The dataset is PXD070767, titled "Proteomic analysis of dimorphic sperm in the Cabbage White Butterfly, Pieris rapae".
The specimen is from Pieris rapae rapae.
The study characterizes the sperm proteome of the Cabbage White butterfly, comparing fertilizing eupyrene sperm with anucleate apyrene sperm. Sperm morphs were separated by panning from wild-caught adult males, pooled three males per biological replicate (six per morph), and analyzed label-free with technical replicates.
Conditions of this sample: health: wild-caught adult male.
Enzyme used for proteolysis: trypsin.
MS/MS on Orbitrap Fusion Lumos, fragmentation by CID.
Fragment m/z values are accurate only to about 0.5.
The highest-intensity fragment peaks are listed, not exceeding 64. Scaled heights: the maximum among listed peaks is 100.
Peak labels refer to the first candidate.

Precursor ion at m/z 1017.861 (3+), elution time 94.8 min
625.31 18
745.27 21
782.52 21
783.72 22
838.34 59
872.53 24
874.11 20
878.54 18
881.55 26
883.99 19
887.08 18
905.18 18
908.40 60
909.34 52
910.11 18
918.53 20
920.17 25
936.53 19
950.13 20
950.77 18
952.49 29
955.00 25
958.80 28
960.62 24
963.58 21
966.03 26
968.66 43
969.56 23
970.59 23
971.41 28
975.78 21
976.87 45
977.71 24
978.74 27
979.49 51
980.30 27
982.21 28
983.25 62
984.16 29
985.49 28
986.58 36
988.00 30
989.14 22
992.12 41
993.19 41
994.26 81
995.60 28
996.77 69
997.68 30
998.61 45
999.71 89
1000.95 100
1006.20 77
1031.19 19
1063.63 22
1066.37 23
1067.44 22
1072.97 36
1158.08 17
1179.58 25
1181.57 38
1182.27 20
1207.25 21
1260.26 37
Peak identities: y5+ at 625.31, y15++ at 782.52, y8+ at 908.40, y19++ at 968.66, y9+ at 979.49, y9+ iso1 at 980.30, y10+ at 1066.37, b20++ at 1072.97, y11+ at 1179.58
Peptide: YKINQQILDGSLDPSEAISAPSVFPYAK
Posterior probability: 0.90
Lower-ranked matches: nothing close
Elemental formula: C139H215N33O44 | Calculated mass: 3050.5601 Da | Share of listed intensity explained: 14% | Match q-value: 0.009 | Measured neutral mass: 3050.561 Da | Residues the ladder does not order: Y1-D9, G10-D13, P14-A17, P21-V23, F24-K28